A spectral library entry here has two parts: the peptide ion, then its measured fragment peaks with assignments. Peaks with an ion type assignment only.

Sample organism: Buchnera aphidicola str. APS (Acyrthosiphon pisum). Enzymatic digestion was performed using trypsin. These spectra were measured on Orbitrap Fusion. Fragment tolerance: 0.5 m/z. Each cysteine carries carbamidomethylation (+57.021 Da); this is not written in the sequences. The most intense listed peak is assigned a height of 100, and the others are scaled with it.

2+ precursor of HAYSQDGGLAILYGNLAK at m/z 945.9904
[209.1,100.0%] = b(2)
[937.4,69.6%] = precursor-H2O++
[354.2,56.0%] = b(3)-H2O
[136.0,49.0%] = imm(Y)
[129.2,46.1%] = y(1)-H2O
[1000.6,44.5%] = b(10)
[778.5,44.0%] = y(7)
[502.4,39.8%] = y(5)
[1113.7,37.4%] = b(11)
[929.7,32.1%] = b(9)
[181.1,31.1%] = a(2)
[372.1,30.4%] = b(3)
[665.5,30.0%] = y(6)
[147.1,27.1%] = y(1)
[200.2,26.6%] = y(2)-H2O
[760.5,25.9%] = y(7)-H2O or y(15)++
[218.2,25.4%] = y(2)
[1189.8,24.2%] = y(12)
[702.4,23.2%] = b(6)
P(correct): 99%

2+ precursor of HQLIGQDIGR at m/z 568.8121
[871.6,100.0%] = y(8)
[345.2,47.2%] = y(3)
[758.5,43.3%] = y(7)
[266.1,40.9%] = b(2)
[999.6,33.4%] = y(9)
[645.4,33.2%] = y(6)
[249.1,29.8%] = b(2)-NH3
[175.1,26.6%] = y(1)
[361.3,20.0%] = b(3)-H2O
[982.7,18.7%] = y(9)-NH3
[872.7,15.0%] = y(8) M+1
[877.5,14.0%] = a(8)
[379.2,13.3%] = b(3)
[491.4,10.9%] = y(9)-H2O++
[248.1,10.5%] = b(2)-H2O
P(correct): 99%